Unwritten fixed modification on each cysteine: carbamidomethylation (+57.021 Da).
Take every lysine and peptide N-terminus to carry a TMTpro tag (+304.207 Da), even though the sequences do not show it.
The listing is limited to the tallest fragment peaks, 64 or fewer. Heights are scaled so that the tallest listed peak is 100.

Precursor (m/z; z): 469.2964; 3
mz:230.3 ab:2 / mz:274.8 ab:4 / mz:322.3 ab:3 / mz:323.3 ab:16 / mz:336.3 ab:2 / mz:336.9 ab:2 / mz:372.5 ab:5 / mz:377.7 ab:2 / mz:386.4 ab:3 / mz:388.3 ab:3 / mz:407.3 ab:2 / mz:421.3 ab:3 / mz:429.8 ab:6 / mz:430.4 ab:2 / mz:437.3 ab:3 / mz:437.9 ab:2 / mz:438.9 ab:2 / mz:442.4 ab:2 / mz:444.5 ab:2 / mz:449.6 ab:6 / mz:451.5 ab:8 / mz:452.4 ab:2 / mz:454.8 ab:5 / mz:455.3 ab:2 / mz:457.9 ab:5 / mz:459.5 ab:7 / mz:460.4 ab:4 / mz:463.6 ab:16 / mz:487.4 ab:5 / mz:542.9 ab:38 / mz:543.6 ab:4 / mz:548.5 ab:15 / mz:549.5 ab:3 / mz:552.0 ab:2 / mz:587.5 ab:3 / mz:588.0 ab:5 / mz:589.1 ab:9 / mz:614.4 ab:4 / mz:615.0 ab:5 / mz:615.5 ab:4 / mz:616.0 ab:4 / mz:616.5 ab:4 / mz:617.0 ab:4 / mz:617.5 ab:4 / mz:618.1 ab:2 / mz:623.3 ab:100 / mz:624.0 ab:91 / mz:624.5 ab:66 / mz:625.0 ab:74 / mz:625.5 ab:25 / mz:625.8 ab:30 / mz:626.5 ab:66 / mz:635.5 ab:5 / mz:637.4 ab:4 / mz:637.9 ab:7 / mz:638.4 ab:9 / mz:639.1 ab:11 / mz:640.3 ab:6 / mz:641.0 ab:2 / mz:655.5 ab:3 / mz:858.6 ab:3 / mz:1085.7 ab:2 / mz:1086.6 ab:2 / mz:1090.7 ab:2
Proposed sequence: RPNVSPK (prob. 80%)
Observed mass: 1404.867 Da
Ions assigned: 451.5 y1; 548.5 y2; 635.5 y3; 386.4 b4++; 858.6 b5; 429.8 b5++; 655.5 b3-NH3; 463.6 precursor-H2O+++; 452.4 y1 M+1; 549.5 y2 M+1

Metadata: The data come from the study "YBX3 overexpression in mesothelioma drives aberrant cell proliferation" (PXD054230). The analysed material came from Homo sapiens. The proteins had been digested by trypsin. These are CID spectra acquired on Orbitrap Fusion Lumos. Fragment tolerance: 0.5 m/z.